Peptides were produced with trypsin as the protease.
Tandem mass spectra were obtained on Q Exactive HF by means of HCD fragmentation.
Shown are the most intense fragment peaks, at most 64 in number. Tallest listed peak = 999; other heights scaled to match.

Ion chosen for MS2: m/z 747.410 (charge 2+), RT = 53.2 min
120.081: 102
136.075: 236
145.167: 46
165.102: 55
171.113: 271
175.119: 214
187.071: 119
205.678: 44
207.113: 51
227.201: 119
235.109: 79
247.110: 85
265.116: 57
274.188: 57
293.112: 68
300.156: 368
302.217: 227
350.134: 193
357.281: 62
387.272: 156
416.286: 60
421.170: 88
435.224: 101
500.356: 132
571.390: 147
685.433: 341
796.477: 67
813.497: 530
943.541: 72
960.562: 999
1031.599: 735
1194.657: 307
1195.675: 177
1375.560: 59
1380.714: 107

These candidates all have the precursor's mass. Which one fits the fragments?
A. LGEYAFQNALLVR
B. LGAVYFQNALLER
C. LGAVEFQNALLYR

Answer: A (LGEYAFQNALLVR).

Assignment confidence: 99%
Annotation:
175.119 → y1
274.188 → y2
387.272 → y3
500.356 → y4
571.390 → y5
685.433 → y6
813.497 → y7
960.562 → y8
1031.599 → y9
1194.657 → y10
1380.714 → y12
171.113 → b2
300.156 → b3
943.541 → y8-NH3
187.071 → internal GE
207.113 → internal YA-CO
235.109 → internal YA
265.116 → internal EY-CO
293.112 → internal EY
350.134 → internal GEY
421.170 → internal GEYA
120.081 → Imm-F
136.075 → Imm-Y